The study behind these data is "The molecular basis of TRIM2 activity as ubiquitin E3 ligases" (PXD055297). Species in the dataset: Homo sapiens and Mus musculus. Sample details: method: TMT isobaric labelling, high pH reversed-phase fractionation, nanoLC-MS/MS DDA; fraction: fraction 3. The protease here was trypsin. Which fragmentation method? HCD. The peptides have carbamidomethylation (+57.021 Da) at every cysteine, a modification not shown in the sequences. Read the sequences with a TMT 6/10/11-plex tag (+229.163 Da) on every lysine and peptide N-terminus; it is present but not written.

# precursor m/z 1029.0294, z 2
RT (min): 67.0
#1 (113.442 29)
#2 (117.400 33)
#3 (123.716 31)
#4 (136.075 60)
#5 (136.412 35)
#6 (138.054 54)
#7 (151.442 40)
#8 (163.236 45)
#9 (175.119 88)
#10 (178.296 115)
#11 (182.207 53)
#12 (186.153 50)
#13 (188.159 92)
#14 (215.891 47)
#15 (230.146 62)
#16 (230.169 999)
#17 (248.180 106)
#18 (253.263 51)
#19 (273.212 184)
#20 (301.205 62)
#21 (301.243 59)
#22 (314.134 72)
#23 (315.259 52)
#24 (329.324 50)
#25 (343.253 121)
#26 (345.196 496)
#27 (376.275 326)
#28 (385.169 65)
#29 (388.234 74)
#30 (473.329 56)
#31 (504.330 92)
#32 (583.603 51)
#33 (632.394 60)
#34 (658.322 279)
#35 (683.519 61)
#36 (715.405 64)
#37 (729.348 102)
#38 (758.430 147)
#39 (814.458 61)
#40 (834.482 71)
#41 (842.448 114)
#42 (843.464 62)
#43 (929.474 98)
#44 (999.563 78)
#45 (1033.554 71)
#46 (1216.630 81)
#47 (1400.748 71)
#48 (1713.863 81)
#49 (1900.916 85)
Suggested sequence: DPTDALSYMTTQQK - highly likely
Mods: only the fixed ones | Precursor mass error: -5.3 ppm | Bond coverage: 9 of 13 | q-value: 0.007 | From protein: Spermatid perinuclear RNA-binding protein (Strbp, Q91WM1) | Residues: 290-303 | Species: Mus musculus | Order not fixed by the main ion series: P2-D4, Y8-M9
Ion assignments: tag ion at 230.169, b_1 at 345.196, y_1 at 376.275, b_4 at 658.322, b_6 at 842.448, b_5 at 729.348, b_7 at 929.474, y_2 at 504.330, int(PTD) at 314.134, y_5 at 834.482, int(PTDA) at 385.169, y_3 at 632.394, immonium Y at 136.075